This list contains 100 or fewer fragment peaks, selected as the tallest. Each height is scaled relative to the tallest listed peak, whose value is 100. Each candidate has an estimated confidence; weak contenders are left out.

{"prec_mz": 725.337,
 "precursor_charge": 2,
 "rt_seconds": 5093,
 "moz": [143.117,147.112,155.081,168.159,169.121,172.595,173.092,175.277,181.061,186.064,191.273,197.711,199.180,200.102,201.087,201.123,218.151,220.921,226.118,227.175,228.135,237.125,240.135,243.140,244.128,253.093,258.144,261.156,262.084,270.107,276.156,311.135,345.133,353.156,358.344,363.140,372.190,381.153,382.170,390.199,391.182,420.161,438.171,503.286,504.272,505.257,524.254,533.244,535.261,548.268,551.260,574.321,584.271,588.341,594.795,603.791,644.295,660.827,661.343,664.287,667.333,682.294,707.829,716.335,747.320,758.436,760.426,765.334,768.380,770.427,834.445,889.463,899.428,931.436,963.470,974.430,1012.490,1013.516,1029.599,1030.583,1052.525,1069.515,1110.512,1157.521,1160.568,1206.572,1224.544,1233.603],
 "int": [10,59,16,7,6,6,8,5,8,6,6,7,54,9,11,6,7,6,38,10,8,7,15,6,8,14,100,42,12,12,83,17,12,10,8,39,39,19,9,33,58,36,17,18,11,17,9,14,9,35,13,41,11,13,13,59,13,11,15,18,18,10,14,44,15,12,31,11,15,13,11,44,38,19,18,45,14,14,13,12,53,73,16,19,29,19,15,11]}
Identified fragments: y1+ at 147.112, y2+ at 276.156, y3+ at 391.182, y4+ at 504.272, y5+ at 667.333, y6+ at 768.380, y7+ at 899.428, y8+ at 1012.490, y9+ at 1069.515, y9++ at 535.261, y10+ at 1206.572, y10++ at 603.791, y11++ at 660.827, b3+ at 381.153, b4+ at 438.171, b5+ at 551.260, b6+ at 682.294, y2-H2O+ at 258.144, y10-H2O++ at 594.795, b3-H2O+ at 363.140, b4-H2O+ at 420.161, b5-H2O+ at 533.244, b6-H2O+ at 664.287, b7-H2O+ at 765.334, a3+ at 353.156, precursor-H2O++ at 716.335
Best hit: ENHGLMTYLDEK - firm
Mods: none
Elemental formula: C62H96N16O22S
Precursor neutral mass: 1448.659 Da
Another precursor seems to contribute: LLNM[+15.9949]EM[+15.9949]LAIENK (2+, m/z 725.87): b2+ at 227.175, y2+ at 261.156, y3+ at 390.199, y4+ at 503.286, y5+ at 574.321, y9+ at 1110.512

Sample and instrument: Recorded for this sample: organism: Bdellovibrio bacteriovorus; material: cells; extract: whole cell extract; method: Q Exactive, HCD, 120 min gradient. Protein cleavage by trypsin. Ions fragmented via HCD.